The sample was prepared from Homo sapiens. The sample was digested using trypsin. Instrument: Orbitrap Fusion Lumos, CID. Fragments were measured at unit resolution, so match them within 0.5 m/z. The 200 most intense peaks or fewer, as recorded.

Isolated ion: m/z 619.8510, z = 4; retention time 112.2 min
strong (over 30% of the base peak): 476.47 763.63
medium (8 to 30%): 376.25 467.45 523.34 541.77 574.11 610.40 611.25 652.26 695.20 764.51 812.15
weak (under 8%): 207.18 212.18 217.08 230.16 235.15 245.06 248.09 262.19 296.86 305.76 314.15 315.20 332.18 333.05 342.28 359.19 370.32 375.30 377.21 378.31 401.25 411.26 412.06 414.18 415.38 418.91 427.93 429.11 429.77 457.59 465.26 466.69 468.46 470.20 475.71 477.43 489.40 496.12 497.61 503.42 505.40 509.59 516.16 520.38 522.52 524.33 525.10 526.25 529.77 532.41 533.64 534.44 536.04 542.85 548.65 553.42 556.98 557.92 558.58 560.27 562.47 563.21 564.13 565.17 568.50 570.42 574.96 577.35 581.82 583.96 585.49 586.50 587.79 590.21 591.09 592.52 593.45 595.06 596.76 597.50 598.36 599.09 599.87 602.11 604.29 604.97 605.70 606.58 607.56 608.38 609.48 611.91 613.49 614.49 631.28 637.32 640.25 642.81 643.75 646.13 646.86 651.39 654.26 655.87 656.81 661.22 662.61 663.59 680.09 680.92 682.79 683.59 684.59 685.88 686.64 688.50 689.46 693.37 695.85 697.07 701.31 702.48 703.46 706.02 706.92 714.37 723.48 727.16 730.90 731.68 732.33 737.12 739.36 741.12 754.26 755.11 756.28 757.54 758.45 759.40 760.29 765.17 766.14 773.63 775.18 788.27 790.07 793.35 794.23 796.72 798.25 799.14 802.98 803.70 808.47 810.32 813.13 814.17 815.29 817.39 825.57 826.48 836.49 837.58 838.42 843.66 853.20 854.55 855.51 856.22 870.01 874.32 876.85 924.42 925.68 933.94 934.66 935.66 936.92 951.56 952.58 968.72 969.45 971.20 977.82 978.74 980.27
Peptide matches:
#1 [TMT6plex]-LK[TMT6plex]EPWPNSDPPFSFK[TMT6plex] - very high
Mods: a TMT 6/10/11-plex tag on the N-terminus, a TMT 6/10/11-plex tag on K2 and a TMT 6/10/11-plex tag on K15 | Elemental formula: C110[13C]12H181N22[15N]3O29 | Mass error: -0.9 ppm | Intensity explained: 55% | Bond coverage: 7 of 14 | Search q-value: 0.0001 | From protein: Integrin beta-4 (ITGB4, P16144) | Position in protein: 190-204 | Taxon: Homo sapiens | Order not fixed by the main ion series: L1-W5, P6-D9
Fragment matches:
b(9)^2	763.63
y(6)^2	476.47
b(10)^2	812.15
y(1)	376.25
y(3)	610.40
y(2)	523.34
b(12)^2	933.94
b(5)^2	556.98
b(13)-H2O^2	968.72
y(4)	757.54
y(5)^2	427.93
y(3)^2	305.76
y(5)	854.55
b(13)^2	977.82
y(1) 13C	377.21
y(2) 13C	524.33
y(4) 13C	758.45
y(5) 13C	855.51